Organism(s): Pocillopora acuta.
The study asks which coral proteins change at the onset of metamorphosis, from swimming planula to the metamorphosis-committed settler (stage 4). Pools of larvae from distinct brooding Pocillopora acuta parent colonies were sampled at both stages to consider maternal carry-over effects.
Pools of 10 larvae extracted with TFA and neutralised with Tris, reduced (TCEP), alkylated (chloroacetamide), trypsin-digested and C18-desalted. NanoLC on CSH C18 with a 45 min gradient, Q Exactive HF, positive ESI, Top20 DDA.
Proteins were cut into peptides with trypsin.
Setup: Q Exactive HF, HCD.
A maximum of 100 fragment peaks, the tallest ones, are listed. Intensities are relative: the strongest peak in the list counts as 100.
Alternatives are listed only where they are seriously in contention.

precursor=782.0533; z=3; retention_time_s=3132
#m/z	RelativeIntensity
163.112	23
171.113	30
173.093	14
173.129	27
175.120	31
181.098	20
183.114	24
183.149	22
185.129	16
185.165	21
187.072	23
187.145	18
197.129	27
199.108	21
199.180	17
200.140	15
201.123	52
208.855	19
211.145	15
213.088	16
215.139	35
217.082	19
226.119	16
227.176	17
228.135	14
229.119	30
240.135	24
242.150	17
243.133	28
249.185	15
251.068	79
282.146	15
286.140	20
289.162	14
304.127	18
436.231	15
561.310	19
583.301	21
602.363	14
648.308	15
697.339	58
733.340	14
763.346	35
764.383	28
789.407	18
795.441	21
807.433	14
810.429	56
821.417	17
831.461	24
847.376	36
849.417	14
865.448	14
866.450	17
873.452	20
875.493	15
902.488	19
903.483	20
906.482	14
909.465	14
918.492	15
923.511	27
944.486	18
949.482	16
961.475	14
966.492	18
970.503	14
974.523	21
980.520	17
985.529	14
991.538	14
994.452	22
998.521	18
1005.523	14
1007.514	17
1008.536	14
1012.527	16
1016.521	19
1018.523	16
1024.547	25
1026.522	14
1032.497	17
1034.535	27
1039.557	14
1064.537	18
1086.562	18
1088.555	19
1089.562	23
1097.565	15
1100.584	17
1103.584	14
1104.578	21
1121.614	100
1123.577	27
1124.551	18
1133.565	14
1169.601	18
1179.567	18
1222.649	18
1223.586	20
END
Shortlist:
1. DAVYHFNFQTPTLLNFFNR [99%]
Modified residues: none
Formula: C111H154N28O29
Theoretical neutral mass: 2343.1437 Da
Error: -2.4 ppm
Backbone bonds with an ion: 12 of 18
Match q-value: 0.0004
Measured neutral mass: 2343.138 Da
Annotated peaks: y(1) = 175.12 | y(2) = 289.16 | y(3) = 436.23 | y(4) = 583.30 | y(5) = 697.34 | y(6) = 810.43 | y(7) = 923.51 | y(9) = 1121.61 | y(9)++ = 561.31 | b(2) = 187.07 | b(3) = 286.14 | b(7) = 847.38 | b(8) = 994.45 | y(7)-NH3 = 906.48 | y(9)-NH3 = 1104.58